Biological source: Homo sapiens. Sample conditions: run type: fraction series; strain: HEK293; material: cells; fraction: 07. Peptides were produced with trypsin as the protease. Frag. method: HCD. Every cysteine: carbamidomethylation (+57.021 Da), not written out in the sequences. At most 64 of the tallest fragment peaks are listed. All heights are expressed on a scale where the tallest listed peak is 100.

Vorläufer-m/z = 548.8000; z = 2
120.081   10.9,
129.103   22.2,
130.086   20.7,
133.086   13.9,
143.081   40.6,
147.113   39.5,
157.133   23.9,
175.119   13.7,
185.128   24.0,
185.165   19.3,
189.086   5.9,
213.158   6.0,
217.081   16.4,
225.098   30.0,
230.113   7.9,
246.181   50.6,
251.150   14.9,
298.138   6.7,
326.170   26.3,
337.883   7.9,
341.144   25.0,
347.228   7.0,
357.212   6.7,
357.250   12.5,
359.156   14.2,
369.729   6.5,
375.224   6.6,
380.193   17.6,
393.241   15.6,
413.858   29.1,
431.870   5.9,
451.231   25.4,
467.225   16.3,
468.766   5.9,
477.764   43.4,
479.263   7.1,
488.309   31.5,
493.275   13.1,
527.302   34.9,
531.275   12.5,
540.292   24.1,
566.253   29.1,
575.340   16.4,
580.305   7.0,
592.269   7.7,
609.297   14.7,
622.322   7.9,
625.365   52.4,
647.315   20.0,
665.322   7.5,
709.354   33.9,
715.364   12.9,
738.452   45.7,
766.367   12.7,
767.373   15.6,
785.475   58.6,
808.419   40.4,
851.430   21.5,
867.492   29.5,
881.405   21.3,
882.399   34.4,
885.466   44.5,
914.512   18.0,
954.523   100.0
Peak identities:
- 147.113: y(1)
- 246.181: y(2)
- 375.224: y(3)
- 488.309: y(4)
- 625.365: y(5)
- 738.452: y(6)
- 369.729: y(6)^2
- 867.492: y(7)
- 954.523: y(8)
- 477.764: y(8)^2
- 143.081: b(1)
- 230.113: b(2)
- 359.156: b(3)
- 609.297: b(5)
- 851.430: b(7)
- 129.103: y(1)-18
- 130.086: y(1)-17
- 357.212: y(3)-18
- 468.766: y(8)-18^2
- 341.144: b(3)-18
- 540.292: prec-17^2
- 189.086: int. SE-28
- 217.081: int. SE
- 251.150: int. LH
- 380.193: int. ELH
- 467.225: int. SELH
- 479.263: int. HLEV
- 493.275: int. ELHL
Leading candidate: [Carbamyl]-VSELHLEVK (prob. 0.90)
PTMs: carbamylation on the N-terminus; Matched intensity: 50%; Bond coverage: 8 of 8; Precursor neutral mass: 1095.585 Da